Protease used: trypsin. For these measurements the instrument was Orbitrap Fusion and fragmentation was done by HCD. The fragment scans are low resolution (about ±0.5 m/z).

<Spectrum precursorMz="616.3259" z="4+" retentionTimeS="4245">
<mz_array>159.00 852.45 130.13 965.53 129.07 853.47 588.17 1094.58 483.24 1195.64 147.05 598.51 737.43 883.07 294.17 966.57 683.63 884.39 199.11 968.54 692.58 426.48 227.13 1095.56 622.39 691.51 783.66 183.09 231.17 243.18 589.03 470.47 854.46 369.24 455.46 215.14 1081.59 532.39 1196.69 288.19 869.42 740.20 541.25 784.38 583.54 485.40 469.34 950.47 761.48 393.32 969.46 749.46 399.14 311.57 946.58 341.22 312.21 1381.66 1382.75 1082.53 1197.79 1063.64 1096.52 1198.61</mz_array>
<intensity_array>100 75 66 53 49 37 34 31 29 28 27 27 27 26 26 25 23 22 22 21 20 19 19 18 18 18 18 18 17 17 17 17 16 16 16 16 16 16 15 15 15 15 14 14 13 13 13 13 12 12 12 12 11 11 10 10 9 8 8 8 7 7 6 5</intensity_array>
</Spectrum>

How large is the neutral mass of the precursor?
2461.274 Da, i.e. (m/z − 1.00728) × 4.

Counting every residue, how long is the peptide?
A total of 21 residues.

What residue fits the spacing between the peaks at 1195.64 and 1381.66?
Delta = 186.02; match: tryptophan (W) (residue mass 186.08).

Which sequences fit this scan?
{"LPENKLEGTVWTEIDDTKVFK": "almost certain"}

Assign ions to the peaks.
147.05 = y1+, 294.17 = y2+, 393.32 = y3+, 622.39 = y5+, 737.43 = y6+, 369.24 = y6++, 852.45 = y7+, 965.53 = y8+, 1094.58 = y9+, 1195.64 = y10+, 598.51 = y10++, 1381.66 = y11+, 691.51 = y11++, 884.39 = y15++, 1081.59 = b10+, 749.46 = b13++, 129.07 = y1-H2O+, 130.13 = y1-NH3+, 1063.64 = b10-H2O+, 532.39 = b10-H2O++, 183.09 = a2+, 312.21 = a3+, 541.25 = b10++ or y14-H2O+++, 159.00 = W immonium, 853.47 = y7+ M+1, 966.57 = y8+ M+1, 1082.53 = b10+ M+1, 1095.56 = y9+ M+1, 1196.69 = y10+ M+1, 1382.75 = y11+ M+1